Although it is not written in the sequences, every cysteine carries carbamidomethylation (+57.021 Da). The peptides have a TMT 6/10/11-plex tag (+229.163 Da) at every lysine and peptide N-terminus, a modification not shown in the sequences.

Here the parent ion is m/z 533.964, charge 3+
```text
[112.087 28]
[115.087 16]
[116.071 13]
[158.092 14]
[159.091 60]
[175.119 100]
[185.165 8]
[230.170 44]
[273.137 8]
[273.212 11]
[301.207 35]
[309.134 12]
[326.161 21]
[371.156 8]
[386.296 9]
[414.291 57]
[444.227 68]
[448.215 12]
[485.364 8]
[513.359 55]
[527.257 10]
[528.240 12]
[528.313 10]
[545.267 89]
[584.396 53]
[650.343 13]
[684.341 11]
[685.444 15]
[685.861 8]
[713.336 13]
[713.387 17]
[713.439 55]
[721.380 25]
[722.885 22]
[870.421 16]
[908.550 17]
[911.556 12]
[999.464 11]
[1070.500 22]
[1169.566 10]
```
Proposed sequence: ALVAEWRPTGDR
Reliability: 99%
PTMs: only the fixed ones | Formula: C68[13C]4H115N20[15N]O20 | Calculated monoisotopic mass: 1598.8732 Da | Share of listed intensity explained: 84% | Cleavages seen: 8 of 11 | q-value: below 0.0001 | From protein: DNA damage-binding protein 1 (pic, Q9XYZ5) | Protein positions: 484-495 | Organism: Drosophila melanogaster
Ions assigned:
- 175.12: y1
- 448.22: y4
- 545.27: y5
- 273.14: y5^2
- 444.23: y7^2
- 650.34: y11^2
- 301.21: b1
- 414.29: b2
- 513.36: b3
- 584.40: b4
- 713.44: b5
- 528.31: b7^2
- 713.39: b11^2
- 158.09: y1-NH3
- 527.26: y5-H2O
- 528.24: y5-NH3
- 684.34: y6-NH3
- 870.42: y7-NH3
- 999.46: y8-NH3
- 1070.50: y9-NH3
- 1169.57: y10-NH3
- 273.21: a1
- 386.30: a2
- 485.36: a3
- 685.44: a5
- 371.16: PTGD internal
- 112.09: imm. R-NH3
- 159.09: imm. W
- 230.17: tag ion

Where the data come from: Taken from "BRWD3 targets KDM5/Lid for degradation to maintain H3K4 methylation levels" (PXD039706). The sample comes from Drosophila melanogaster. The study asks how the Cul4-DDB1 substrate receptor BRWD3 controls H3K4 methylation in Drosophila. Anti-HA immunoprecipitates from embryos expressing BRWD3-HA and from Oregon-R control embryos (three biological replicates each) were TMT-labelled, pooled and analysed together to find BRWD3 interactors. The sample: material: embryos; time: 18-24 h after egg laying; extract: anti-HA immunoprecipitation; mixed conditions: BRWD3-HA IP and Oregon-R control IP, 3 replicates each. Protease for the digest: trypsin. MS/MS on Orbitrap Fusion, fragmentation by HCD.